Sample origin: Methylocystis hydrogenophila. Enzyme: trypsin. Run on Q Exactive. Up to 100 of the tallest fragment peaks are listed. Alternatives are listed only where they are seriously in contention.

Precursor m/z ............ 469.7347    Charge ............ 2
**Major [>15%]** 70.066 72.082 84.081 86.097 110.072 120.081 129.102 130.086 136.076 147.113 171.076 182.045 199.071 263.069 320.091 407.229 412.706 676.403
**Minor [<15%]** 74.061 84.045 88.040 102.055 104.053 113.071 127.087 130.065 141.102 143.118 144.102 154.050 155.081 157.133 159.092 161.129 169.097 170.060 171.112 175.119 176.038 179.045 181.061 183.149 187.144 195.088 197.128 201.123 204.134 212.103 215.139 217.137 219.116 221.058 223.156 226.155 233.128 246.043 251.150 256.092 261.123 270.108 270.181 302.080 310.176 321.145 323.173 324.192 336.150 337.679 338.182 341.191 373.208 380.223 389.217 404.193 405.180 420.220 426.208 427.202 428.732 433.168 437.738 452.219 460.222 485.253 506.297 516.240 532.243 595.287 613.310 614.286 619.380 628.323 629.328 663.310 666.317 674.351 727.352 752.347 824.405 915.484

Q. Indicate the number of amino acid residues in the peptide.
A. Residues: 8.

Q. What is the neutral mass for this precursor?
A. 937.455 Da, the result of (m/z minus 1.00728) times 2.

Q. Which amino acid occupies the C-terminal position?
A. Lysine (K)

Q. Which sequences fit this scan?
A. DM[Oxidation]GLVPYK
Reliability: very high

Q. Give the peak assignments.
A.
70.066	imm(P)
72.082	imm(V)
84.081	imm(K-NH3)
86.097	imm(L/I)
88.040	a(1)+
104.053	imm(M)
129.102	y(1)-H2O+
130.086	y(1)-NH3+
136.076	imm(Y)
143.118	internal GL-CO
147.113	y(1)+
171.112	internal GL
197.128	internal VP
199.071	b(2)-CH4SO+
233.128	internal PY-CO
256.092	b(3)-CH4SO+
261.123	internal PY
263.069	b(2)+
270.181	internal GLV
302.080	b(3)-H2O+
310.176	y(2)+
320.091	b(3)+
389.217	y(3)-H2O+
407.229	y(3)+
437.738	prec-CH4SO++
506.297	y(4)+
532.243	b(5)+
619.380	y(5)+
676.403	y(6)+

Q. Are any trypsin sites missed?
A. No site was missed.

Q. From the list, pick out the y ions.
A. y1, y2, y3, y4, y5 and y6.

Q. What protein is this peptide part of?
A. Chaperone protein DnaK (dnaK, A0ABX6EHL0, Methylocystis rosea), residues 85 to 92.